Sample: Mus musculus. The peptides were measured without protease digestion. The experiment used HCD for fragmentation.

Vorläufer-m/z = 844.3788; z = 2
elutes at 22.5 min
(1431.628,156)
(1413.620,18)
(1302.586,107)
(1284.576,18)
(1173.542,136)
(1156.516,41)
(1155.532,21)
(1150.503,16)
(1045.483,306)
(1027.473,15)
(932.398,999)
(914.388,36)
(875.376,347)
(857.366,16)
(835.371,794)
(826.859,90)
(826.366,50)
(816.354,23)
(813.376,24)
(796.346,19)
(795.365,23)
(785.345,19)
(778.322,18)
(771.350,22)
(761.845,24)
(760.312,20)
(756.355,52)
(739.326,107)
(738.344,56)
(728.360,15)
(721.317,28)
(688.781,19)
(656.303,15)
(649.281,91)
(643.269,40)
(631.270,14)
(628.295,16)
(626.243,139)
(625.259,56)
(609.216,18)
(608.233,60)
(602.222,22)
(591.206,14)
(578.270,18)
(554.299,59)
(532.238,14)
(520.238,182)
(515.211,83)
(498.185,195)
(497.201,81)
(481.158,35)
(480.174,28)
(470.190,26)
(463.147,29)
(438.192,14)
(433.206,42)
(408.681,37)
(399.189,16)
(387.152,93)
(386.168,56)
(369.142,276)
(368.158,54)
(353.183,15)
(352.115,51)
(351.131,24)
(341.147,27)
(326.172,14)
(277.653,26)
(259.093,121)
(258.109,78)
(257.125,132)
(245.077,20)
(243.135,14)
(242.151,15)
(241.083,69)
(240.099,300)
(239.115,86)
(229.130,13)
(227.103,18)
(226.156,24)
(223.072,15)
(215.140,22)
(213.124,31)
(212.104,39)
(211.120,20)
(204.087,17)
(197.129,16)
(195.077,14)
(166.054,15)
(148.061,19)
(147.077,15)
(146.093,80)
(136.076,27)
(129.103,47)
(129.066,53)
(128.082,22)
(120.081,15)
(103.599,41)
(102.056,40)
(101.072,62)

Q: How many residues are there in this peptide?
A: Peptide length = 14 residues.

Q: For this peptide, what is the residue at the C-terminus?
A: Glutamate, i.e. E.

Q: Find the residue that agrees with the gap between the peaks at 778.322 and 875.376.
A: gap=97.054; residue=proline (P); residue mass=97.053

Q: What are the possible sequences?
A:
  QQEEQLGPEESREE	very strong, 99%

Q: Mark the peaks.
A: 101.072 [a1] | 102.056 [Imm-E] | 148.061 [y1] | 227.103 [int(PE)] | 229.130 [a2] | 239.115 [b2-H2O] | 240.099 [b2-NH3] | 242.151 [int(QL)] | 257.125 [b2] | 258.109 [int(QE)] | 259.093 [y2-H2O] | 368.158 [b3-H2O] | 369.142 [b3-NH3] | 386.168 [b3] | 387.152 [int(QEE)] | 433.206 [y3] | 438.192 [y7 2+] | 497.201 [b4-H2O] | 498.185 [b4-NH3] | 515.211 [b4] | 520.238 [y4] | 578.270 [y10-H2O 2+] | 625.259 [b5-H2O] | 626.243 [b5-NH3] | 631.270 [y5-H2O] | 643.269 [b5] | 649.281 [y5] | 728.360 [a6] | 738.344 [b6-H2O] | 739.326 [b6-NH3] | 756.355 [b6] | 760.312 [y6-H2O] | 761.845 [b13-H2O 2+] | 778.322 [y6] | 795.365 [b7-H2O] | 796.346 [b7-NH3] | 813.376 [b7] | 835.371 [precursor-H2O 2+] | 857.366 [y7-H2O] | 875.376 [y7] | 914.388 [y8-H2O] | 932.398 [y8] | 1027.473 [y9-H2O] | 1045.483 [y9] | 1150.503 [b10-H2O] | 1155.532 [y10-H2O] | 1156.516 [y10-NH3] | 1173.542 [y10] | 1284.576 [y11-H2O] | 1302.586 [y11] | 1413.620 [y12-H2O] | 1431.628 [y12]

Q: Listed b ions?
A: b2, b3, b4, b5, b6 and b7.

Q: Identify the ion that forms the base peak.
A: m/z 932.398: y8, the last 8 residues (GPEESREE), charge 1+.

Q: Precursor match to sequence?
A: From the calculated m/z, 844.3739, an error of +5.8 ppm follows.